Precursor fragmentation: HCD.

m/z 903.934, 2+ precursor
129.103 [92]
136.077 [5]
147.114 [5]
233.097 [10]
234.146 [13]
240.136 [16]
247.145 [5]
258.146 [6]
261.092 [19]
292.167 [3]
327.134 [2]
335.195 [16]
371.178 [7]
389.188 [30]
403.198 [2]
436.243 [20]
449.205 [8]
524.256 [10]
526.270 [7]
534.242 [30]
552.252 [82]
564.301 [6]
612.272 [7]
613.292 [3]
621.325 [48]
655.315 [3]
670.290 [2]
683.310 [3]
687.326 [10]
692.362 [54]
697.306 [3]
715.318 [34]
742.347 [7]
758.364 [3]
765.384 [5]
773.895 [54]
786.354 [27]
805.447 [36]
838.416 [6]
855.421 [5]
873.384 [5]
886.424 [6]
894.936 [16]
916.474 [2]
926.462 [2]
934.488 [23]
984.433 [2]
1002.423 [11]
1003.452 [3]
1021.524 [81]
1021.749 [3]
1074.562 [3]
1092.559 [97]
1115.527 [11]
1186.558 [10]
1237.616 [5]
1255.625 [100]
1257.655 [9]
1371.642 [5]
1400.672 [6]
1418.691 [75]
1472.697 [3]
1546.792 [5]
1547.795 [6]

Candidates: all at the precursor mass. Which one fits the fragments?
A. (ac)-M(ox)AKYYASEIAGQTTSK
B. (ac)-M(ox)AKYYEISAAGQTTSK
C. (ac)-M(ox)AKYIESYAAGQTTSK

(ac)-M(ox)AKYYASEIAGQTTSK, option A.

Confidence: 0.99
Ion assignments: 1255.625 y12, 1092.559 y11, 129.103 y1-H2O, 552.252 b4, 1021.524 y10, 1418.691 y13, 692.362 y7, 773.895 y14²⁺, 621.325 y6, 805.447 y8, 715.318 b5, 534.242 b4-H2O, 389.188 b3, 786.354 b6, 934.488 y9, 436.243 y4, 261.092 b2, 894.936 precursor-H2O²⁺, 335.195 y3, 234.146 y2, 1002.423 b8, 233.097 a2, 687.326 a5, 524.256 a4, 1186.558 b10, 526.270 int AKYY, 371.178 b3-H2O, 1400.672 y13-H2O, 564.301 y5, 1547.795 y14 M+1, 147.114 y1, 765.384 y14-NH3²⁺, 873.384 b7, 1371.642 b12, 1546.792 y14, 136.077 imm Y, 1237.616 y12-H2O, 292.167 int KY, 758.364 a6, 613.292 b11-H2O²⁺, 697.306 b5-H2O, 327.134 int YY, 916.474 y9-H2O